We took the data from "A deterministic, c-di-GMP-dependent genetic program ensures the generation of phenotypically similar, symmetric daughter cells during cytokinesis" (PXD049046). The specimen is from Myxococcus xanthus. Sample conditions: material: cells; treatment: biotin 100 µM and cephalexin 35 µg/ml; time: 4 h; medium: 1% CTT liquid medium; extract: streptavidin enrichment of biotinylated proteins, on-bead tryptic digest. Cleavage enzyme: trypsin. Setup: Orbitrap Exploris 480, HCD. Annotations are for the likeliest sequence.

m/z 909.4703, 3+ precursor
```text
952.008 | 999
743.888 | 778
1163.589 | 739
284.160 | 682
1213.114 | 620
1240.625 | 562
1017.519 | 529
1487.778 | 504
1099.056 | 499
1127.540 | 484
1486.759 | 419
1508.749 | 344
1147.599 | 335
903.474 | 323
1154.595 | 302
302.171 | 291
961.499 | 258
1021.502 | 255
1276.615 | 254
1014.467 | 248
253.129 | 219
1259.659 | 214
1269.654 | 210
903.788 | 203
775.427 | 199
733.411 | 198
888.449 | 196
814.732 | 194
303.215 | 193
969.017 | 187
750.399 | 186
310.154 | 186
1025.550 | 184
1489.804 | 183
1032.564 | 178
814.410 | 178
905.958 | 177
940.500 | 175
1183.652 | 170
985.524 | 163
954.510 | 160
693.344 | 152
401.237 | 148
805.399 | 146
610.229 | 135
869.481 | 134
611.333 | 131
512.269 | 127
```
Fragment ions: none
Interpretation: no peptide assigned
Precursor neutral mass: 2725.389 Da